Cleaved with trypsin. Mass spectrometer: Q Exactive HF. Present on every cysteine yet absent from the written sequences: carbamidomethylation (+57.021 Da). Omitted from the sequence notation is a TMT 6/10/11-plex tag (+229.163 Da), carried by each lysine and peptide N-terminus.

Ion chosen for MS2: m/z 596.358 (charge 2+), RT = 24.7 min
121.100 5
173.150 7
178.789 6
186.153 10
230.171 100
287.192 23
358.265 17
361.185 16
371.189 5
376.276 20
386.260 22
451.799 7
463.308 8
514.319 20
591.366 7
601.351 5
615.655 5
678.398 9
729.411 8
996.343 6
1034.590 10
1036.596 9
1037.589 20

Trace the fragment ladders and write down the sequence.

The precursor is at m/z 596.358, its charge is 2+, and its neutral mass is 1190.701 Da.

y ladder from the C-terminus, baseline water + proton = 19.018:
y1 376.276: +357.258 = K(+229.16)
y2 463.308: +87.032 = S
y3 591.366: +128.058 = Q
y4 678.398: +87.032 = S
MH+ - last y ion: 513.31 = a gap that could be Q + R, after taking off the terminal +229.16

Start at 1.007 (a proton) and follow the b series from the N-terminus:
b1 287.192: +286.185 = G with the terminal +229.16
b2 386.260: +99.068 = V
b3 514.319: +128.059 = Q
b4 601.351: +87.032 = S
b5 729.411: +128.060 = Q
Subtracting water and the last b ion from MH+: 444.29 = a gap that could be K(+229.16) + S

Record: peptide GVQSQSK, matched; mass 1190.702 Da, calculated.

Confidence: very high
Peak annotations:
- whole tag, 230.171
- b1, 287.192
- a2, 358.265
- y1, 376.276
- b2, 386.260
- y2, 463.308
- b3, 514.319
- y3, 591.366
- b4, 601.351
- y4, 678.398
- b5, 729.411